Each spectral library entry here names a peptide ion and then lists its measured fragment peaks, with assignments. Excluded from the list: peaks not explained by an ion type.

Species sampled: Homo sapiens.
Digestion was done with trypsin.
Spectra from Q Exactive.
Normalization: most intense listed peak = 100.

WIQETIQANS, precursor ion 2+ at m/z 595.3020
84.046 = 19 imm E-18
86.098 = 100 imm L/I
87.057 = 19 imm N
101.073 = 36 imm Q
106.051 = 8 y1
159.093 = 20 imm W
186.089 = 16 int. AN
200.105 = 9 int. QA
202.084 = 14 y2-18
203.069 = 33 y2-17
215.142 = 7 int. TI
220.096 = 15 y2
242.152 = 15 int. IQ
258.111 = 13 int. QE
272.178 = 56 a2
273.124 = 7 y3-18
274.104 = 8 y3-17
300.173 = 11 b2
341.149 = 14 int. QET-18
359.159 = 7 int. QET
428.233 = 12 b3
640.317 = 9 b5-18
658.325 = 10 b5
Match probability: 0.99

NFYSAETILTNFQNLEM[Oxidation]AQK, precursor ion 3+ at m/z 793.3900
215.141 = 9 int. TI
216.100 = 8 int. TN
233.094 = 8 int. YS-18
234.126 = 100 a2
251.106 = 8 int. YS
258.147 = 11 y2-17
262.121 = 38 b2
276.136 = 9 int. FQ
302.137 = 7 int. AET
346.211 = 11 y3
389.172 = 8 int. SAET
425.186 = 25 b3
493.247 = 22 y4
558.293 = 13 y5-64
622.289 = 25 y5
671.376 = 11 y6-64
735.377 = 16 y6
785.418 = 18 y7-64
795.345 = 10 b7-18
813.348 = 7 b7
849.413 = 23 y7
908.425 = 10 b8-18
960.457 = 14 y8-17
977.489 = 10 y8
1060.553 = 9 y9-64
1124.541 = 7 y9
1174.597 = 9 y10-64
1238.586 = 8 y10
1275.637 = 8 y11-64
1339.656 = 8 y11
Match probability: 0.99